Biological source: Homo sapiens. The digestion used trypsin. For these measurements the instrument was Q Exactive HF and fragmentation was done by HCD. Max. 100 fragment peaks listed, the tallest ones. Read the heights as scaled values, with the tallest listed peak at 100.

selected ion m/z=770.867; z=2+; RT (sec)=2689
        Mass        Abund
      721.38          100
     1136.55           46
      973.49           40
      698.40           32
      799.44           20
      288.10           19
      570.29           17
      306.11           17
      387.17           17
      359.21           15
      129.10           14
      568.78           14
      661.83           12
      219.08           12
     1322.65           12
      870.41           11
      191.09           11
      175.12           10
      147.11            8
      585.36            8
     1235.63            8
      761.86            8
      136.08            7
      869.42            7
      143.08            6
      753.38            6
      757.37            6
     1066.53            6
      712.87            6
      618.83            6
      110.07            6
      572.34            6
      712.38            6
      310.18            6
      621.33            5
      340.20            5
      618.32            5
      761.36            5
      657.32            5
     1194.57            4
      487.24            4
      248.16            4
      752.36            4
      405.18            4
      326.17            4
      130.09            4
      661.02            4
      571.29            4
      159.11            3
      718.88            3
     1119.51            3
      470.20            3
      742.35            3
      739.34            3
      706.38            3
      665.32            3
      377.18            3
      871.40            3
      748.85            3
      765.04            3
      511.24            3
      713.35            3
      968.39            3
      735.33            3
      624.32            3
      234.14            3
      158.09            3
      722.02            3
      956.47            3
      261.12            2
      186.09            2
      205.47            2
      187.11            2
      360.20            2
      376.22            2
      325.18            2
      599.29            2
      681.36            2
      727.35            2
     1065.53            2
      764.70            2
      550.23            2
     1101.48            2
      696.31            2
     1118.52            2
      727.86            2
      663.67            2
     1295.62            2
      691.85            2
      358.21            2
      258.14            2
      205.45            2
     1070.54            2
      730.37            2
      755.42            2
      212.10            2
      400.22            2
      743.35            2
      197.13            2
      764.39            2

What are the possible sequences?
SMSVYC(+71.04)TPNKPSR
Reliability: 90%

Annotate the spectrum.
175.12 → y1 +R
359.21 → y3 +PS
698.40 → y6 +PNK
799.44 → y7 +T
973.49 → y8 +C(+71.04)
1136.55 → y9 +Y
568.78 → y9^2
1235.63 → y10 +V
618.32 → y10^2
1322.65 → y11 +S
661.83 → y11^2
727.35 → y12^2 +M
219.08 → b2 +SM
306.11 → b3 +S
405.18 → b4 +V
158.09 → y1-NH3
681.36 → y6-NH3
956.47 → y8-NH3
288.10 → b3-H2O
387.17 → b4-H2O
550.23 → b5-H2O
191.09 → a2
377.18 → a4
761.86 → prec-H2O^2
159.11 → internal-SV-CO
187.11 → internal-SV
212.10 → internal-PN
340.20 → internal-PNK
136.08 → immonium Y

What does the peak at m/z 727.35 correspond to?
m/z 727.35 represents y12^2, namely the last 12 residues (MSVYCTPNKPSR), charge 2+.